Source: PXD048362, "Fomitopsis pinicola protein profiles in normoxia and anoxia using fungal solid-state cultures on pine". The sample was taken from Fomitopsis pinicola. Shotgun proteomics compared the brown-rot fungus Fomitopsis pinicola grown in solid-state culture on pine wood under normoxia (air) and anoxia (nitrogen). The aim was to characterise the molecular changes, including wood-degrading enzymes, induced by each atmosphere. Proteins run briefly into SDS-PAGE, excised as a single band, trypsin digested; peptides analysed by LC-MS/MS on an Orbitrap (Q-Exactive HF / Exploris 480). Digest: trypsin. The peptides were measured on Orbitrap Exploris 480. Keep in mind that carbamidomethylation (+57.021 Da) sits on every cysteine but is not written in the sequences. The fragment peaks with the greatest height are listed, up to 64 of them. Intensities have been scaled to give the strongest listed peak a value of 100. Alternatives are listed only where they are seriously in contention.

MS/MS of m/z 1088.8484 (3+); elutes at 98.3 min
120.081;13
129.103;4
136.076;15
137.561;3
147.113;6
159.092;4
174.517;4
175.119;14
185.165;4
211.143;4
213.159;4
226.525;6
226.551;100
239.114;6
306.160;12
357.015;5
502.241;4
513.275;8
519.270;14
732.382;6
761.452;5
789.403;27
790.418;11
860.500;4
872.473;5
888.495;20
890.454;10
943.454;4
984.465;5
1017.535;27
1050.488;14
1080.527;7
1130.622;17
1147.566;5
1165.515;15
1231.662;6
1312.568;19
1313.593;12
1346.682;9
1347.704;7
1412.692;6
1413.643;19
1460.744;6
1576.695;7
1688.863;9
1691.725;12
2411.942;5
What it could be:
1) RIQDYLVEITDGGLDYTFDCTGNVNVMR: 99%
Chemical formula: C140H218N38O48S2
Monoisotopic mass: 3263.5227 Da
Bond coverage: 19 of 27
From protein: S-(hydroxymethyl)glutathione dehydrogenase (FOMPIDRAFT_1022702, S8EE42)
Protein positions: 252-279
Precursor neutral mass: 3263.523 Da
Order taken from the database: R1-D4, Y5-V7, N23-V24, N25-V26
Identified fragments: Imm-F = 120.081, Imm-Y = 136.076, y1 = 175.119, internal LV-28 = 185.165, internal LV = 213.159, y2 = 306.160, y4-17 = 502.241, b4 = 513.275, y4 = 519.270, y6 = 732.382, y7 = 789.403, a7 = 860.500, b7 = 888.495, y8 = 890.454, b8 = 1017.535, y9 = 1050.488, b9 = 1130.622, y10 = 1165.515, b10 = 1231.662, y11 = 1312.568, b11 = 1346.682, y12 = 1413.643, b13 = 1460.744, y13 = 1576.695, b15 = 1688.863, y14 = 1691.725